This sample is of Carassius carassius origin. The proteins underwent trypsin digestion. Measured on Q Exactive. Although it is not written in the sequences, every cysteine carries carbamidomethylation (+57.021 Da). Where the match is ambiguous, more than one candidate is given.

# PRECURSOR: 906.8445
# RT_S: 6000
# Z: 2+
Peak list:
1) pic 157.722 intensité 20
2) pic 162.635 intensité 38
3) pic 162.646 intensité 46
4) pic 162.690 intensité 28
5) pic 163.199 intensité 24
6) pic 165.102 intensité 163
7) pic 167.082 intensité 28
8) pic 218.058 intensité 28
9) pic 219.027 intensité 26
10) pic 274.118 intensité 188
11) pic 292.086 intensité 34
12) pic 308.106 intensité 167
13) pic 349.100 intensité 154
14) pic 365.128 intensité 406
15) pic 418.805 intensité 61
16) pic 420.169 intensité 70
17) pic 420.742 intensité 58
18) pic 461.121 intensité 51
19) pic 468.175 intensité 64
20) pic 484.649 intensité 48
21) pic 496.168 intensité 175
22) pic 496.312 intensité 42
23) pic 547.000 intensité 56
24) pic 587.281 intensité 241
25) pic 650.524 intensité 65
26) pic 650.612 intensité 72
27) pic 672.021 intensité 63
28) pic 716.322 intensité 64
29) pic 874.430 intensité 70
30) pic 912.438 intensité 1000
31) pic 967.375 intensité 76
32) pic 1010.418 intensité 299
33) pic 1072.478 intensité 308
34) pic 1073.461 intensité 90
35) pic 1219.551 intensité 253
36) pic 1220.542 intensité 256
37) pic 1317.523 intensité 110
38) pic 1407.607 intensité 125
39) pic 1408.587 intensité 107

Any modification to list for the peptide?
Yes, report phosphorylation on S11.

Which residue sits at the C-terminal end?
K (lysine).

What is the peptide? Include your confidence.
FCGMFCPVEGS[Phospho]AENK (confidence 99%)

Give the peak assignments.
1010.418: y9 | 1317.523: y11 | 308.106: b2 | 365.128: b3 | 496.168: b4 | 587.281: y6-H3PO4 | 716.322: y7-H3PO4 | 912.438: y9-H3PO4 | 1072.478: y10-H3PO4 | 1219.551: y11-H3PO4 | 1407.607: y13-H3PO4 | 468.175: a4 | 218.058: internal CG | 349.100: internal CGM